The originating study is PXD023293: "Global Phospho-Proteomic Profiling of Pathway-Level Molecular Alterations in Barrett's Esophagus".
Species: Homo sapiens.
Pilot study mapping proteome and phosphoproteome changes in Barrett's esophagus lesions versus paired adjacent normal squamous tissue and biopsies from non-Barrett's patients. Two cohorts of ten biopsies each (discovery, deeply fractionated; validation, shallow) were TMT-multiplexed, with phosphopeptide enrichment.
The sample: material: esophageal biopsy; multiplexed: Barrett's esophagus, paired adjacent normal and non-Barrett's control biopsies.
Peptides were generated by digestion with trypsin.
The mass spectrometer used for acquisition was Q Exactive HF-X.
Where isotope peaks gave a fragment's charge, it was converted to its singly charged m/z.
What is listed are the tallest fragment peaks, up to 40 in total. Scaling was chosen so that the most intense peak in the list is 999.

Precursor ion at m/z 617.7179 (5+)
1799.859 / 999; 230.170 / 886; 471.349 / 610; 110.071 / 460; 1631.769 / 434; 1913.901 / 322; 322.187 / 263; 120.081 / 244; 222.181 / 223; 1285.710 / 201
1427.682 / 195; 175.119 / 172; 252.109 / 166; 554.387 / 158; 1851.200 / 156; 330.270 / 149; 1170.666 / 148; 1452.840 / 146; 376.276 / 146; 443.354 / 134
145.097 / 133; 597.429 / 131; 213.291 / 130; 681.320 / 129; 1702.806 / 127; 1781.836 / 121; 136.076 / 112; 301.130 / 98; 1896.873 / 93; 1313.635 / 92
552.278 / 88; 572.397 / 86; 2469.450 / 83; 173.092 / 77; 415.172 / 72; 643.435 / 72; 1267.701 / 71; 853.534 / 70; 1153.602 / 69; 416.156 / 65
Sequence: (+229.16)-KLTALDYHNPAGFNC(+57.02)K(+229.16)DETEFR, high
Modified residues: a TMT 6/10/11-plex tag on the N-terminus, carbamidomethylation on C15 and a TMT 6/10/11-plex tag on K16
Chemical formula: C131[13C]8H212N34[15N]2O41S
Theoretical neutral mass: 3083.5540 Da
Share of listed intensity explained: 86%
Protein: RNA transcription, translation and transport factor protein (RTRAF, Q9Y224)
Observed mass: 3083.553 Da
Marked peaks: 110.071 immonium H | 120.081 immonium F | 136.076 immonium Y | 145.097 internal-TA-CO | 173.092 internal-TA | 175.119 y(1) | 230.170 tag ion | 252.109 internal-HN | 301.130 internal-YH | 322.187 y(2) | 330.270 a(1) | 415.172 internal-YHN | 416.156 internal-DYH | 443.354 a(2) | 471.349 b(2) | 552.278 y(4) | 554.387 b(3)-H2O | 572.397 b(3) | 643.435 b(4) | 681.320 y(5) | 853.534 b(6)-H2O | 1153.602 y(7) | 1267.701 b(9)-H2O | 1285.710 b(9) | 1313.635 y(8) | 1427.682 y(9) | 1631.769 y(11) | 1702.806 y(12) | 1781.836 y(13)-H2O | 1799.859 y(13) | 1896.873 y(14)-NH3 | 1913.901 y(14)